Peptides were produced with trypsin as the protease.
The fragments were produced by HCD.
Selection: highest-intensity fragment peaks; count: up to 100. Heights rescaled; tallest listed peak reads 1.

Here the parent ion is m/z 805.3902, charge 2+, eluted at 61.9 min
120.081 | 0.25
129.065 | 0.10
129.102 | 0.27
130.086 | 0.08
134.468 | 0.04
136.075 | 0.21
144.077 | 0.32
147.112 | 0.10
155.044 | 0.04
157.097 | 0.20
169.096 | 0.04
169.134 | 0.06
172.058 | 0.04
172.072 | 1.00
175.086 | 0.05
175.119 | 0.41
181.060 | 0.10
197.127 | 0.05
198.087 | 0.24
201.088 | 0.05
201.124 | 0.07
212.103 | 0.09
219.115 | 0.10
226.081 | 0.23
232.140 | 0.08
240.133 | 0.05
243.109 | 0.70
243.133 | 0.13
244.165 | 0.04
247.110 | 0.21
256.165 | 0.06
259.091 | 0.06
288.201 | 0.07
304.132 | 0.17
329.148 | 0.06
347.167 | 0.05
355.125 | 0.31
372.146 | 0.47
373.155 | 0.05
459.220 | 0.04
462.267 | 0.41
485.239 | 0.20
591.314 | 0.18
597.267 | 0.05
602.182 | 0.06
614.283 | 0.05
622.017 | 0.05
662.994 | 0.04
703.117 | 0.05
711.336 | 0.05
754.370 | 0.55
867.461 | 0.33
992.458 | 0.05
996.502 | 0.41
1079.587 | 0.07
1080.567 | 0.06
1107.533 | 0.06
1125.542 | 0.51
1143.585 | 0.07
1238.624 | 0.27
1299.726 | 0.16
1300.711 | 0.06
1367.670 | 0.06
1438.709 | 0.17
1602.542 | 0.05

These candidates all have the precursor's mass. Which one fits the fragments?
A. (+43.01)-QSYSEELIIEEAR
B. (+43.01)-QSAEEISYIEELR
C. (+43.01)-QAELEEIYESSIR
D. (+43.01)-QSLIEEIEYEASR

Answer: C

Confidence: 0.99
Ions assigned: Y immonium = 136.075, a1 = 144.077, b1 = 172.072, y1 = 175.119, internal-AE = 201.088, internal-SI = 201.124, b2-NH3 = 226.081, b2 = 243.109, internal-EL = 243.133, internal-EE = 259.091, y2 = 288.201, b3-NH3 = 355.125, b3 = 372.146, y4 = 462.267, b4 = 485.239, y5 = 591.314, b5 = 614.283, y12-NH3(2+) = 711.336, y6 = 754.370, y7 = 867.461, y8 = 996.502, y9-H2O = 1107.533, y9 = 1125.542, y10 = 1238.624, y11 = 1367.670, y12 = 1438.709